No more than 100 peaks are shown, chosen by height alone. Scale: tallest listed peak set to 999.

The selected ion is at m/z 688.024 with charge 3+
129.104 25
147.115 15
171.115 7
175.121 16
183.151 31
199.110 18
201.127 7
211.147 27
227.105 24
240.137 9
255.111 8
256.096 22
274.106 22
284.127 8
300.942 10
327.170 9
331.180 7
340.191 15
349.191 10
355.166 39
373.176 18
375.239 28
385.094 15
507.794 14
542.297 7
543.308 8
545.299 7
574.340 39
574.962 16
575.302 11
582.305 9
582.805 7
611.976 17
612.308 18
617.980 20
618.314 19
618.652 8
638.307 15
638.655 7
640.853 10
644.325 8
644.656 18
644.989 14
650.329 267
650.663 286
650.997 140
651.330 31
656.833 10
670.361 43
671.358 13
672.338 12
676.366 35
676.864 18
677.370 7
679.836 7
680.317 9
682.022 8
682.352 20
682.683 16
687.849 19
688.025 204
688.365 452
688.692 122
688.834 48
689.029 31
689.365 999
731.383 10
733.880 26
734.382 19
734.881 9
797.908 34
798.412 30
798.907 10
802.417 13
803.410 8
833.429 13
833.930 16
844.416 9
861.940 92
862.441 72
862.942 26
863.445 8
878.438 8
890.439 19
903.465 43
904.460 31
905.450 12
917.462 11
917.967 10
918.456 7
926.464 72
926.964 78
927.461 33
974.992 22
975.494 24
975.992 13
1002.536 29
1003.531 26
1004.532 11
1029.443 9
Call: LPEGAQDAHEAVRPTDVTR, confident, 99%
Modified residues: none
Explained intensity: 56%
Cleavages seen: 11 of 18
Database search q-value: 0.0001
Labelled peaks: y1 at 175.121, a2 at 183.151, b2 at 211.147, internal PEG at 284.127, b3 at 340.191, internal PEGA at 355.166, y3 at 375.239, y9^2+ at 507.794, y16^3+ at 574.962, y16^3+ iso1 at 575.302, y17^3+ at 617.980, y17^3+ iso1 at 618.314, y17^3+ iso2 at 618.652, y11^2+ at 640.853, y18^3+ at 650.329, y18^3+ iso1 at 650.663, y18^3+ iso2 at 650.997, y18^3+ iso3 at 651.330, y6-18 at 670.361, y12^2+ at 676.366, y12^2+ iso1 at 676.864, y12^2+ iso2 at 677.370, parent-18^3+ at 682.022, parent-17^3+ at 682.352, parent-17^3+ iso1 at 682.683, parent^3+ at 688.025, parent^3+ iso1 at 688.365, y13^2+ at 733.880, y13^2+ iso1 at 734.382, y13^2+ iso2 at 734.881, y14^2+ at 797.908, y14^2+ iso1 at 798.412, y14^2+ iso2 at 798.907, y15^2+ at 833.429, y15^2+ iso1 at 833.930, b16^2+ at 844.416, y16^2+ at 861.940, y16^2+ iso1 at 862.441, y16^2+ iso2 at 862.942, y16^2+ iso3 at 863.445, y17-18^2+ at 917.462, y17-18^2+ iso1 at 917.967, y17^2+ at 926.464, y17^2+ iso1 at 926.964, y17^2+ iso2 at 927.461, y18^2+ at 974.992, y18^2+ iso1 at 975.494, y18^2+ iso2 at 975.992

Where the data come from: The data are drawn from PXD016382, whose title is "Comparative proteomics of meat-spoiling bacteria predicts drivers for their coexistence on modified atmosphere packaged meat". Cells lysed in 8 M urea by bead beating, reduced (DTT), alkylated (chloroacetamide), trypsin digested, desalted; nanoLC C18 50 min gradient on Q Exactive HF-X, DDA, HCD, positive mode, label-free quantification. Sample conditions: material: bacterial cells; medium: meat simulation medium; time: exponential growth phase. The proteins were cleaved with trypsin. Tandem mass spectra were obtained on Q Exactive HF-X by means of HCD fragmentation.